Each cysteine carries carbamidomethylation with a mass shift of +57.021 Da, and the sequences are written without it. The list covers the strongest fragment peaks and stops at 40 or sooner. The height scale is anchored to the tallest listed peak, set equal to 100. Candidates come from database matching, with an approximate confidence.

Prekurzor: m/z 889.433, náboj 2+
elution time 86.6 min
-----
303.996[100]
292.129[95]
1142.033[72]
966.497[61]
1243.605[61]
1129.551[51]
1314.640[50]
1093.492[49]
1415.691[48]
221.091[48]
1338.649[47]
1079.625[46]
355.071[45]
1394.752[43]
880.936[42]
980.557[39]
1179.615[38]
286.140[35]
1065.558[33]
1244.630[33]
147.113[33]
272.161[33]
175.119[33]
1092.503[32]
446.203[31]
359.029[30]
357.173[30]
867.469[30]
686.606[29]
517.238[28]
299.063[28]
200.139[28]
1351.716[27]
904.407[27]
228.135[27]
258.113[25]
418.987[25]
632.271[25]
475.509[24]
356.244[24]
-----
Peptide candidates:
#1 YGAATANYMEVM(ox)SLLK 75%
#2 YGAATANYM(ox)EVMSLLK 25%
Same sequence; the site is what is uncertain.
Protein: Glycerol-3-phosphate dehydrogenase, mitochondrial (GPD2, A6QLU1)
Identified fragments, taking the likeliest candidate: {"147.113": "y1", "966.497": "y8", "1129.551": "y9", "1243.605": "y10", "1314.640": "y11", "1415.691": "y12", "221.091": "b2", "292.129": "b3", "1065.558": "y9-CH4SO", "446.203": "b5-H2O", "517.238": "b6-H2O", "632.271": "b7-NH3"}
Probable co-eluting peptide: GLDVDSLVIEHIQVNK (2+), giving b3 286.140, y7 867.469, y8 980.557, y9 1079.625

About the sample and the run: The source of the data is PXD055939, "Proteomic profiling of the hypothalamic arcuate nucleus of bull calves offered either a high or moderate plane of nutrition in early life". Derived from Bos taurus. Enzyme: trypsin. Instrument: Q Exactive HF; fragmentation: HCD.